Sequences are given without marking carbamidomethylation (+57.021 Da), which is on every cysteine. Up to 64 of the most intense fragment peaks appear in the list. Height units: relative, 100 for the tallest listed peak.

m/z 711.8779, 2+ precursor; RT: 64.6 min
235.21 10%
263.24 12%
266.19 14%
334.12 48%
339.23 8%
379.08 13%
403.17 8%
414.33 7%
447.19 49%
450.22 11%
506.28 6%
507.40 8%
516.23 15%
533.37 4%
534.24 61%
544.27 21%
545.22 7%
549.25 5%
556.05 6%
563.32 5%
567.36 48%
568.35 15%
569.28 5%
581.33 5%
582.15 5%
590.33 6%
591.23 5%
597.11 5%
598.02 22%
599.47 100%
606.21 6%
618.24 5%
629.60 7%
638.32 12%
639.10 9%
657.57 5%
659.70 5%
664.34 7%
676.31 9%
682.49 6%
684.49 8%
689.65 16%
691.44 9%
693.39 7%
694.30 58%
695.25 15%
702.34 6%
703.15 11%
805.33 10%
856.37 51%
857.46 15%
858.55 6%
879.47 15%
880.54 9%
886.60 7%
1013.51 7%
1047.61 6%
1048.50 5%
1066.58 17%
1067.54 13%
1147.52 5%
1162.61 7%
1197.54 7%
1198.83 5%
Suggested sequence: DIKPIPGGTPADLE [0.99]
Modifications: none
Error: +0.7 ppm
Intensity explained: 38%
Bonds covered: 10 of 13
Precursor neutral mass: 1421.741 Da
Peptide ends: one end was not made by the enzyme
Fragment assignments:
235.21 10% "unassigned"
263.24 12% "unassigned"
266.19 14% "unassigned"
334.12 48% "unassigned"
339.23 8% "b_3-H2O"
379.08 13% "unassigned"
403.17 8% "unassigned"
414.33 7% "unassigned"
447.19 49% "y_4"
450.22 11% "unassigned"
506.28 6% "unassigned"
507.40 8% "unassigned"
516.23 15% "unassigned"
533.37 4% "unassigned"
534.24 61% "unassigned"
544.27 21% "y_5"
545.22 7% "y_5 isotope"
549.25 5% "b_5-H2O"
556.05 6% "unassigned"
563.32 5% "unassigned"
567.36 48% "b_5"
568.35 15% "b_5 isotope"
569.28 5% "unassigned"
581.33 5% "unassigned"
582.15 5% "unassigned"
590.33 6% "unassigned"
591.23 5% "unassigned"
597.11 5% "unassigned"
598.02 22% "y_12++"
599.47 100% "unassigned"
606.21 6% "unassigned"
618.24 5% "unassigned"
629.60 7% "unassigned"
638.32 12% "b_13++"
639.10 9% "unassigned"
657.57 5% "unassigned"
659.70 5% "unassigned"
664.34 7% "b_6"
676.31 9% "unassigned"
682.49 6% "unassigned"
684.49 8% "unassigned"
689.65 16% "unassigned"
691.44 9% "unassigned"
693.39 7% "a_7"
694.30 58% "unassigned"
695.25 15% "unassigned"
702.34 6% "y_7"
703.15 11% "p-H2O++"
805.33 10% "unassigned"
856.37 51% "y_9"
857.46 15% "y_9 isotope"
858.55 6% "unassigned"
879.47 15% "b_9"
880.54 9% "b_9 isotope"
886.60 7% "unassigned"
1013.51 7% "unassigned"
1047.61 6% "b_11"
1048.50 5% "unassigned"
1066.58 17% "y_11"
1067.54 13% "y_11 isotope"
1147.52 5% "unassigned"
1162.61 7% "b_12"
1197.54 7% "unassigned"
1198.83 5% "unassigned"

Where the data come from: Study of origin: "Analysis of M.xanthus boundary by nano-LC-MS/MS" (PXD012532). This one is from Myxococcus xanthus DK 1622. Recorded for this sample: strain: DK1622; material: colony cells from interaction zone; medium: CTT agar (1.5%); pairing: wild type with wild type (non-boundary); genotype: wild type. The enzyme used for digestion was trypsin. Instrument: LTQ Orbitrap Velos, CID. Fragment masses are of low resolution, good to about 0.5 m/z.